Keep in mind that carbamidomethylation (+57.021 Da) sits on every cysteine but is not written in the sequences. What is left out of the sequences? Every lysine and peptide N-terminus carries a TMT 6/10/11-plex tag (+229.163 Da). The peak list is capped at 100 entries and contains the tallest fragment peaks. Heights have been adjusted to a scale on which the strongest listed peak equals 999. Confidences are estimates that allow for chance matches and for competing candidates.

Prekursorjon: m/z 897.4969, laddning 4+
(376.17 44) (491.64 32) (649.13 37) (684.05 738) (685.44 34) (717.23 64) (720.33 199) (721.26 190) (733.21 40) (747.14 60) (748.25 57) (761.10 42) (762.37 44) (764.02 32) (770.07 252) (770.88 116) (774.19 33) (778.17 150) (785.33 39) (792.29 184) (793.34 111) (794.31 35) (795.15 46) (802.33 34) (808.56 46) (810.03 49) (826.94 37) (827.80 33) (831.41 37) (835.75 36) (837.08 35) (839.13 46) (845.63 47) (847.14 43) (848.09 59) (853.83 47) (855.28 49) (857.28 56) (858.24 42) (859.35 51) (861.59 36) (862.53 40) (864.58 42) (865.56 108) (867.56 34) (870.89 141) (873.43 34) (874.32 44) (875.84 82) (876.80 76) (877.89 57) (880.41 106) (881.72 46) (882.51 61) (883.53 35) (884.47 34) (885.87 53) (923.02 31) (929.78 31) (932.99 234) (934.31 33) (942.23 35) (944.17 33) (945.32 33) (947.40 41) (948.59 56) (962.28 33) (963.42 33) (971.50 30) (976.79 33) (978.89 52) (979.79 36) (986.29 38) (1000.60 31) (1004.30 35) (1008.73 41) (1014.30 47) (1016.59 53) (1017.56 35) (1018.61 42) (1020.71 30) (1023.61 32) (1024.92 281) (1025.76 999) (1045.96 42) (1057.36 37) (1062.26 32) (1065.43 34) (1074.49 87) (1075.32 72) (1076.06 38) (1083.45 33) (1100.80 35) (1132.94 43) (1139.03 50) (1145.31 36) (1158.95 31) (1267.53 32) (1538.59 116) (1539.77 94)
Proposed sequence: LSFSQPPPEQVVPGPGSVPTPSHFQVLTAK 0.90
Elemental formula: C160[13C]8H262N38[15N]2O46; Calculated mass: 3585.9601 Da; Error: -0.4 ppm; Bond coverage: 6 of 29; Neutral mass: 3585.958 Da; Residues whose order the peaks leave open: L1-Q5, P6-V11, P13-G16, S17-V18, P19-A29
Fragment ions:
y1 376.17
y18(3+) 684.05
b11(2+) or y11-H2O(2+) 720.33
b12(2+) 770.07
y12(2+) 778.17
b5 792.29
b5 isotope 793.34
y14(2+) 870.89
y25(3+) 932.99
y18(2+) 1024.92
y19(2+) 1074.49

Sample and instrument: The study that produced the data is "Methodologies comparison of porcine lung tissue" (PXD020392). The biological source of the sample is Sus scrofa domesticus. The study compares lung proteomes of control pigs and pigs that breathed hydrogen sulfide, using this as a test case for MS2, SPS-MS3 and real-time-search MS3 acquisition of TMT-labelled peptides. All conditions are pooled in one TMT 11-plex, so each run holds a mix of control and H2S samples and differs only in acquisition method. Experimental condition: material: lung tissue; tmt mix: control and hydrogen sulfide inhalation lung samples; fraction: fraction 4. Peptides were generated by digestion with trypsin. MS instrument: Orbitrap Fusion Lumos | fragmentation: CID. Fragments were measured at unit resolution, so match them within 0.5 m/z.